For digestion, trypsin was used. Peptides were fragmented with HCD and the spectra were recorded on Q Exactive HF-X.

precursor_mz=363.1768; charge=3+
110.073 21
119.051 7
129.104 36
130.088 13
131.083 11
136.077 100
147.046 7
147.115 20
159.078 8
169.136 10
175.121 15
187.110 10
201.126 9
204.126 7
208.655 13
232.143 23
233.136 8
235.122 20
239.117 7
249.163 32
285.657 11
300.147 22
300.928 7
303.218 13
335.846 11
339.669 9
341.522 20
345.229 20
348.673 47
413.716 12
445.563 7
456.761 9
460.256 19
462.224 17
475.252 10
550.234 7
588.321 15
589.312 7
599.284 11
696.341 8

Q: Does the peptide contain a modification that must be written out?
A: Yes, this peptide has deamidation on N6.

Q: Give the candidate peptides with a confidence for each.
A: YIDPHN(deam)AEK (confidence 0.95)

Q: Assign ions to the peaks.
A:
110.073 → immonium H
129.104 → y1-18
130.088 → y1-17
136.077 → immonium Y
147.115 → y1
235.122 → internal-PH
249.163 → a2
300.147 → y5(2+)
339.669 → y6-18(2+)
348.673 → y6(2+)
462.224 → y4
550.234 → internal-PHN(deam)AE
599.284 → y5
696.341 → y6

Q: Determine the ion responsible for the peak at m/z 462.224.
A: The ion y4 gives the peak at m/z 462.224; it corresponds to the last 4 residues (NAEK), charge 1+.

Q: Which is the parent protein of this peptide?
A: Leucine--tRNA ligase (leuS, A0ABP2AZG6, Leuconostoc gasicomitatum), residues 502 to 510.